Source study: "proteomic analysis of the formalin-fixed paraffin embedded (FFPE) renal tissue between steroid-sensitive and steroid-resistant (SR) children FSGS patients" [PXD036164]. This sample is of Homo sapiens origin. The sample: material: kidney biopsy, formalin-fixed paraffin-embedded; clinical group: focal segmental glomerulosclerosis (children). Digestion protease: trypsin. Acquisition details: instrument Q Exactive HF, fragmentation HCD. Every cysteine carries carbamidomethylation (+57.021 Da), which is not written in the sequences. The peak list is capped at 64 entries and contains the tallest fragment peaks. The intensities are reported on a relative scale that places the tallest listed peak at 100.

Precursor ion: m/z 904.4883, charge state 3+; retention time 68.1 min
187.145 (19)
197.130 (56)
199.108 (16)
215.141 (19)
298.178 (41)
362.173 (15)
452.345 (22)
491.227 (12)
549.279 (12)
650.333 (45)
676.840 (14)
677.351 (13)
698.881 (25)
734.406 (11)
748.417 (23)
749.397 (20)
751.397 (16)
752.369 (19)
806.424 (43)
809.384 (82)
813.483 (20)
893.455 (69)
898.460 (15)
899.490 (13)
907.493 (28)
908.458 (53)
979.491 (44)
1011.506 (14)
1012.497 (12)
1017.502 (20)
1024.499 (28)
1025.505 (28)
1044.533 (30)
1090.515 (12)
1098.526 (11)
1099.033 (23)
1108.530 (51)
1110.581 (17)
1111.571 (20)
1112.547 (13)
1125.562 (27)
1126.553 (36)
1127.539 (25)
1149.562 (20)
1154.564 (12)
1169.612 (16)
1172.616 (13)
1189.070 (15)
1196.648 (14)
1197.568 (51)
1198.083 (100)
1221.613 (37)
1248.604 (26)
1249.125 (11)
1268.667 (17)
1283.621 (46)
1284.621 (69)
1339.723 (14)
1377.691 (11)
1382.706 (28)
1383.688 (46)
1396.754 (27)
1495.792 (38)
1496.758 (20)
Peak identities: 751.397 y7; 806.424 y15-H2O²⁺; 898.460 precursor-H2O³⁺; 907.493 y9; 1044.533 y10; 1172.616 y11
Proposed peptides:
1. RPAGVPLVYEALSWQHGVFVGAAMR (confidence 60%)
2. something else (confidence 40%)
Precursor neutral mass: 2710.443 Da
Likely also present: LTTPTYGDLNHLVSATMSGVTTCLR, 3+, precursor 903.46. Ions: 215.141 b2; 549.279 y4; 650.333 y5; 677.351 b6; 749.397 y6; 893.455 y8